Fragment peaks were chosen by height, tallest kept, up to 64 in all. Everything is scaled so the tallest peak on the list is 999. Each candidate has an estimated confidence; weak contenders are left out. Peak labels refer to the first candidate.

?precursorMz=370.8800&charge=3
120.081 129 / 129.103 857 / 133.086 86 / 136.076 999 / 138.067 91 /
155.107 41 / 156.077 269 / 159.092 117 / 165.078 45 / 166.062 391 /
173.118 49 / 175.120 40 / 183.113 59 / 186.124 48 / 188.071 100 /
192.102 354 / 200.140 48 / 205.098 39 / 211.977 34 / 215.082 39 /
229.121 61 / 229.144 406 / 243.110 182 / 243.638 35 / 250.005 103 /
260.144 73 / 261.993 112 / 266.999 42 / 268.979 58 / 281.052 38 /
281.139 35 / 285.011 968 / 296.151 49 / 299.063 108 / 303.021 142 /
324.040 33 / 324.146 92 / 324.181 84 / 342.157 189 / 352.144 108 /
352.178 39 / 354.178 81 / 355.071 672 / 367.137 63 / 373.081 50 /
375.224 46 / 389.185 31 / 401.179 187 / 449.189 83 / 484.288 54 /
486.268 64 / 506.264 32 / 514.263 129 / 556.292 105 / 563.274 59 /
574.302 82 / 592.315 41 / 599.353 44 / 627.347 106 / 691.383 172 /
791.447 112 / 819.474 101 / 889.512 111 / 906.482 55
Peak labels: y1 (156.077) | y2 (243.110) | y4 (484.288) | b3 (401.179) | b4 (514.263) | b5 (627.347) | y1-H2O (138.067) | y3-NH3 (354.178) | a4 (486.268) | a5 (599.353)
Proposed sequence: DERLLLKSH (prob. 0.85)
Molecular formula: C48H83N15O15
Calculated monoisotopic mass: 1109.6193 Da
Mass error: -1.0 ppm
Intensity explained: 13%
Cleavages seen: 5 of 8
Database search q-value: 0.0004
Species: Homo sapiens
Measured neutral mass: 1109.618 Da

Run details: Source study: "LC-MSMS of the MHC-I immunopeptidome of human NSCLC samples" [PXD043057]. The sample was sourced from Homo sapiens. Recorded for this sample: material: lung tumor tissue; clinical group: non-small cell lung carcinoma; extract: MHC class I immunoprecipitation (W6/32), eluted peptides. The analysis was done without digesting the sample with a protease. Instrument of acquisition: orbitrap.